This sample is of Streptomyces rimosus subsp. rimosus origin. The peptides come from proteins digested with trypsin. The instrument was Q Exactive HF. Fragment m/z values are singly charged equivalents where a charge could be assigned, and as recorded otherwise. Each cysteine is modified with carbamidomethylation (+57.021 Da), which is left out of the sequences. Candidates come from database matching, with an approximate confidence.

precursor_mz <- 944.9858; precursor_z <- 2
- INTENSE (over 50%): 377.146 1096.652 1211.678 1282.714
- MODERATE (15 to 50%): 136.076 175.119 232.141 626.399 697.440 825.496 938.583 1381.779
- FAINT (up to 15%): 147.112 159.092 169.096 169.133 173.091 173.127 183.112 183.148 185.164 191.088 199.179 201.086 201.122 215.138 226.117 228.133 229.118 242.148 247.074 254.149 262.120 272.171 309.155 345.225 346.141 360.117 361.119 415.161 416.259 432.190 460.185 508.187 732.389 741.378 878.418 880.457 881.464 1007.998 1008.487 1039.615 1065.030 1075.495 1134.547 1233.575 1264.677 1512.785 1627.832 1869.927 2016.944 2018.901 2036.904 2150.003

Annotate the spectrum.
169.096 int. AP, 175.119 y1, 215.138 int. TL, 232.141 y2, 242.148 int. LQ, 247.074 int. DM, 262.120 b2, 345.225 y3, 346.141 int. DMV, 360.117 b3-NH3, 361.119 int. NDM, 377.146 b3, 416.259 y4, 460.185 int. NDMV, 508.187 b4, 626.399 y6, 697.440 y7, 825.496 y8, 938.583 y9, 1096.652 y11, 1211.678 y12, 1282.714 y13, 1381.779 y14

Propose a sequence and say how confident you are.
FNDMVADGTLQAPLAIGR
Confidence: 99%

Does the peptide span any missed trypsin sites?
None were missed.

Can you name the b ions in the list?
b2, b3 and b4.